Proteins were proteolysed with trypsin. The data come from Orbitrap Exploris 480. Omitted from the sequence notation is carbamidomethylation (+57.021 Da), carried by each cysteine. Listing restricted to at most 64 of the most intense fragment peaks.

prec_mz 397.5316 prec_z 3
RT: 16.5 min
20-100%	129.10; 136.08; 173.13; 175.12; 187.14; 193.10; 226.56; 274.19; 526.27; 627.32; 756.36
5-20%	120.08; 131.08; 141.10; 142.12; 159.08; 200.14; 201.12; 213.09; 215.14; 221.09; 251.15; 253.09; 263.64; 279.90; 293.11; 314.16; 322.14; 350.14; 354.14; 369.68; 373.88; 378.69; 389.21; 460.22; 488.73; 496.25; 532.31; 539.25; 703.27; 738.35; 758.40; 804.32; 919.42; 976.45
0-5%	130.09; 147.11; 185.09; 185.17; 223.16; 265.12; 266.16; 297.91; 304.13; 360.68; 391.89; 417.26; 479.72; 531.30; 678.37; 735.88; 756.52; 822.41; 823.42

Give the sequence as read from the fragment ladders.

The 3+ precursor at m/z 397.5316 corresponds to a neutral mass of 1189.573 Da.

Start at 19.018 (water plus a proton) and follow the y series from the C-terminus:
y1 175.12: +156.10 = R
y2 274.19: +99.07 = V
y3 389.21: +115.02 = D
y4 526.27: +137.06 = H
y5 627.32: +101.05 = T
y6 756.36: +129.04 = E
y7 919.42: +163.06 = Y
y8 976.45: +57.03 = G
Subtracting the last y ion from MH+: 214.13 = tentatively L/I + T, order unknown

Together the steps give (214.13 Da)GYETHDVR, with each open stretch written as its mass.

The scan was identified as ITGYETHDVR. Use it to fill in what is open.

- IT: calculated 214.132, observed 214.13
The whole peptide comes to 1189.573 Da, against 1189.573 measured.

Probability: 99%
Peak annotations: 175.12 is y1; 274.19 is y2; 389.21 is y3; 526.27 is y4; 263.64 is y4^2; 627.32 is y5; 314.16 is y5^2; 756.36 is y6; 378.69 is y6^2; 919.42 is y7; 460.22 is y7^2; 976.45 is y8; 488.73 is y8^2; 539.25 is y9^2; 215.14 is b2; 738.35 is y6-18; 369.68 is y6-18^2; 479.72 is y8-18^2; 187.14 is a2; 131.08 is int(TG-28); 159.08 is int(TG); 193.10 is int(GY-28); 221.09 is int(GY); 253.09 is int(HD); 265.12 is int(YE-28); 293.11 is int(YE); 304.13 is int(TGY-18); 322.14 is int(TGY); 350.14 is int(GYE); 354.14 is int(THD); 136.08 is Imm-Y